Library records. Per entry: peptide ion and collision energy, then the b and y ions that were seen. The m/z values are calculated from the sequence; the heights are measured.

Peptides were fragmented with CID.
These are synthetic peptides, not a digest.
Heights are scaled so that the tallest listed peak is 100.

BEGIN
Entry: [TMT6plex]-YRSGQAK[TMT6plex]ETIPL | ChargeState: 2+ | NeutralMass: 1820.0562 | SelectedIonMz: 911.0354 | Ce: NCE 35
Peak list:
- 549.335 [2] b2
- 625.375 [8] b7^2
- 689.896 [29] b8^2
- 740.420 [59] b9^2
- 796.962 [100] b10^2
- 821.447 [2] b5
- 845.488 [5] b11^2
- 892.484 [3] b6
- 929.587 [1] y6
- 1272.736 [2] y10
- 1479.832 [1] b9
- 1592.916 [6] b10
END

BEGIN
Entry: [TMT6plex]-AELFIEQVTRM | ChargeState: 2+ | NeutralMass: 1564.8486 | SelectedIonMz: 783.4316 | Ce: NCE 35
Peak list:
- 301.207 [21] b1
- 407.207 [7] y3
- 430.250 [69] b2
- 506.276 [7] y4
- 512.268 [3] y8^2
- 543.334 [52] b3
- 634.334 [76] y5
- 690.402 [100] b4
- 708.906 [55] b10^2
- 763.377 [28] y6
- 803.486 [69] b5
- 876.461 [34] y7
- 932.529 [90] b6
- 1023.529 [62] y8
- 1060.588 [48] b7
- 1136.613 [55] y9
- 1159.656 [24] b8
- 1260.704 [10] b9
- 1265.656 [34] y10
END

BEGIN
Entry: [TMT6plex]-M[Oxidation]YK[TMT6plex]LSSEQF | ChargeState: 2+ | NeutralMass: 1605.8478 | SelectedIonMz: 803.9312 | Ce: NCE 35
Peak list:
- 294.145 [3] y2
- 377.206 [3] b1
- 423.187 [1] y3
- 505.809 [5] b4^2
- 534.300 [1] y7^2
- 540.269 [5] b2
- 549.325 [7] b5^2
- 592.841 [6] b6^2
- 597.251 [1] y5
- 657.362 [46] b7^2
- 710.336 [3] y6
- 721.392 [100] b8^2
- 897.527 [3] b3
- 1010.611 [3] b4
- 1067.593 [5] y7
- 1097.643 [2] b5
- 1184.675 [1] b6
- 1230.657 [10] y8
- 1313.718 [8] b7
END

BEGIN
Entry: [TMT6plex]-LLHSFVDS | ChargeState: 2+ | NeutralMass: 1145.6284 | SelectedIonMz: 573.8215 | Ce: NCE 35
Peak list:
- 320.145 [1] y3
- 340.718 [11] b4^2
- 343.254 [2] b1
- 414.252 [34] b5^2
- 456.338 [5] b2
- 463.787 [42] b6^2
- 467.214 [2] y4
- 521.300 [100] b7^2
- 554.246 [2] y5
- 593.397 [11] b3
- 680.429 [6] b4
- 691.305 [1] y6
- 804.389 [1] y7
- 827.498 [6] b5
- 926.566 [2] b6
END

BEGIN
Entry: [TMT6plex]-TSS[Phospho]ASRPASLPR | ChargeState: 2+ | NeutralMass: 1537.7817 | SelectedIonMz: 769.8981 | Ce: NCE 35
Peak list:
- 272.172 [19] y2
- 320.692 [1] y6^2
- 331.218 [18] b1
- 385.256 [13] y3
- 418.250 [12] b2
- 442.259 [7] y8^2
- 450.213 [5] b6^2
- 472.288 [11] y4
- 477.778 [6] y9^2
- 498.739 [6] b7^2
- 534.258 [4] b8^2
- 543.325 [7] y5
- 561.277 [7] y10^2
- 577.774 [8] b9^2
- 585.248 [11] b3
- 604.793 [8] y11^2
- 634.316 [11] b10^2
- 640.378 [100] y6
- 656.285 [20] b4
- 682.842 [33] b11^2
- 743.317 [42] b5
- 796.479 [15] y7
- 883.511 [15] y8
- 899.419 [39] b6
- 954.548 [27] y9
- 996.471 [3] b7
- 1067.508 [6] b8
- 1121.546 [10] y10
- 1154.540 [3] b9
- 1208.578 [12] y11
- 1267.625 [18] b10
- 1364.677 [9] b11
END

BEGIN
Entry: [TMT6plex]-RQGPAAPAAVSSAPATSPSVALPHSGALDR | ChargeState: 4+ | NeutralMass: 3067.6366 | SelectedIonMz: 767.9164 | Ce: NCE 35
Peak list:
- 252.465 [2] y7^3
- 266.148 [2] y5^2
- 378.193 [3] y7^2
- 386.271 [1] b1
- 403.230 [2] y3
- 405.743 [2] b6^2
- 426.720 [11] y8^2
- 440.574 [1] y13^3
- 454.269 [2] b7^2
- 469.584 [3] y14^3
- 474.267 [2] y4
- 483.262 [3] y9^2
- 489.788 [5] b8^2
- 518.780 [4] y10^2
- 525.306 [18] b9^2
- 526.946 [4] y16^3
- 531.289 [5] y5
- 568.315 [11] y11^2
- 574.841 [34] b10^2
- 582.976 [2] y18^3
- 611.831 [2] y12^2
- 618.321 [24] y6
- 640.997 [5] y20^3
- 660.357 [25] y13^2
- 661.873 [19] b12^2
- 668.404 [8] b4
- 674.020 [4] y21^3
- 697.391 [90] b13^2
- 703.873 [14] y14^2
- 721.378 [4] y23^3
- 739.441 [4] b5
- 745.917 [37] b14^2
- 753.729 [8] y24^3
- 755.379 [11] y7
- 777.408 [2] y25^3
- 781.436 [27] b15^2
- 789.915 [3] y16^2
- 801.087 [1] y26^3
- 810.478 [6] b6
- 817.782 [4] b24^3
- 831.960 [34] b16^2
- 833.438 [2] y27^3
- 838.442 [74] y17^2
- 846.792 [3] b25^3
- 852.432 [100] y8
- 865.800 [4] b26^3
- 873.960 [6] y18^2
- 875.476 [44] b17^2
- 889.479 [7] b27^3
- 907.531 [2] b7
- 917.476 [8] y19^2
- 924.002 [9] b18^2
- 927.173 [6] b28^3
- 960.992 [7] y20^2
- 965.516 [31] y9
- 967.518 [10] b19^2
- 978.568 [1] b8
- 1010.527 [4] y21^2
- 1017.052 [6] b20^2
- 1036.553 [15] y10
- 1049.605 [2] b9
- 1052.571 [39] b21^2
- 1109.113 [17] b22^2
- 1130.090 [1] y24^2
- 1135.622 [5] y11
- 1148.674 [2] b10
- 1222.654 [2] y12
- 1319.707 [13] y13
- 1393.775 [4] b13
- 1406.739 [2] y14
END